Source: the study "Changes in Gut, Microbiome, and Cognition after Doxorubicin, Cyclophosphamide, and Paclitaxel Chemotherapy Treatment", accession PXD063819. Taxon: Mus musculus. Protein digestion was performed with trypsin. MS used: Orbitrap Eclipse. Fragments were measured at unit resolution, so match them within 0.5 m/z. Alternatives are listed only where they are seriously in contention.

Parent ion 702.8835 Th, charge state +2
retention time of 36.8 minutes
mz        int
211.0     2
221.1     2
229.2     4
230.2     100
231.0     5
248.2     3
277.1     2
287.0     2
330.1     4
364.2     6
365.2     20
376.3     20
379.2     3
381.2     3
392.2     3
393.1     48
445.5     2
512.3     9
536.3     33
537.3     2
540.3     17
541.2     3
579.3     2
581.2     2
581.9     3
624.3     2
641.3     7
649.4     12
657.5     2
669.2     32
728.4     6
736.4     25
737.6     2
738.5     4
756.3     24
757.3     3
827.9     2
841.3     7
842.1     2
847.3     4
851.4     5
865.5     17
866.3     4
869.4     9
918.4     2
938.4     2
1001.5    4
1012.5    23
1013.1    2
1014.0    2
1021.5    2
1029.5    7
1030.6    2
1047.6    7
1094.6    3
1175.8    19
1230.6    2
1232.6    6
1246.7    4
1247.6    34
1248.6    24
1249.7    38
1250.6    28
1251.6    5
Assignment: (+229.16)-YFESLC(+57.02)K(+229.16)
How sure: near certain, 99%
Could also be: none
Calculated monoisotopic mass: 1403.7525 Da | Precursor error: -0.0 ppm | Bond coverage: 6 of 6 | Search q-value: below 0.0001 | Source protein: UDP-glucuronosyltransferase (Ugt2b34, Q8K154) | Species: Mus musculus | Residues whose order the peaks leave open: none
Marked peaks:
y1 376.3
y2 536.3
y3 649.4
y4 736.4
y5 865.5
y6 1012.5
b1 393.1
b2 540.3
b3 669.2
b4 756.3
b5 869.4
b6 1029.5
b4-H2O 738.5
b5-H2O 851.4
a1 365.2
a2 512.3
a3 641.3
a4 728.4
a6 1001.5
y2 13C 537.3
b2 13C 541.2
y4 13C 737.6
b4 13C 757.3
y5 13C 866.3
b6 13C 1030.6